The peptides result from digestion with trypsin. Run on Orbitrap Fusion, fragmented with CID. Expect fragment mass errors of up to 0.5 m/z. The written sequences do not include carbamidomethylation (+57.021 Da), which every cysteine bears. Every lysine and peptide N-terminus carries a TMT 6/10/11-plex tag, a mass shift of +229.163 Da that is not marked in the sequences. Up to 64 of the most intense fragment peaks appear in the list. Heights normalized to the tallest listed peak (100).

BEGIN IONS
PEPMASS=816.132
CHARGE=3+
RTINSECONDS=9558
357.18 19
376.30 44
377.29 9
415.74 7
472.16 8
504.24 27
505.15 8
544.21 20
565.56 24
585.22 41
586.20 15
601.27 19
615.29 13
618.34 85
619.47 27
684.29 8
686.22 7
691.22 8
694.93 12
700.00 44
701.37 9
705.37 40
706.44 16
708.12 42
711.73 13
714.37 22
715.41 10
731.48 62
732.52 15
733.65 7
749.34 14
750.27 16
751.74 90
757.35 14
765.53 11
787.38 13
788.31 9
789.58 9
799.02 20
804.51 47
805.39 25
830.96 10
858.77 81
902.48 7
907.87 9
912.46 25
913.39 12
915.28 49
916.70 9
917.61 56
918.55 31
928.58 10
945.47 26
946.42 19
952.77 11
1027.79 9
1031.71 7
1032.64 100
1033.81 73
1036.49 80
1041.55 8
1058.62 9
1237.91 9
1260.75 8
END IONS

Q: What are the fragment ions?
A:
376.30  y1
415.74  y5(2+)
504.24  y2
505.15  y2 13C
565.56  b8(2+)
618.34  y3
619.47  y3 13C
694.93  b10(2+)
705.37  b4
706.44  b4 13C
708.12  y10(2+)
731.48  y4
732.52  y4 13C
751.74  b11(2+)
765.53  y11(2+)
804.51  b5
805.39  b5 13C
858.77  b13(2+)
915.28  b14(2+)
917.61  b6
918.55  b6 13C
945.47  y6
946.42  y6 13C
1032.64  b7
1033.81  b7 13C
1036.49  b16(2+)
1041.55  y7-NH3
1058.62  y7
1260.75  b9

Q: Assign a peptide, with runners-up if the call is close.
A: {"FNTIVLDPMQLDVLNQK": "99%"}

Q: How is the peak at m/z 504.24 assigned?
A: m/z 504.24 is due to y2, that is, the last 2 residues (QK), charge 1+.

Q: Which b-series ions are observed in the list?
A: b4, b5, b6, b7, b8, b9, b10, b11, b13, b14 and b16.

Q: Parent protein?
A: Ap4A phosphorylase II (PAPYR_3645, A0ABQ8URV1), residues 37 to 53.

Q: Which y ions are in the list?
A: y1, y2, y3, y4, y5, y6, y7, y10 and y11.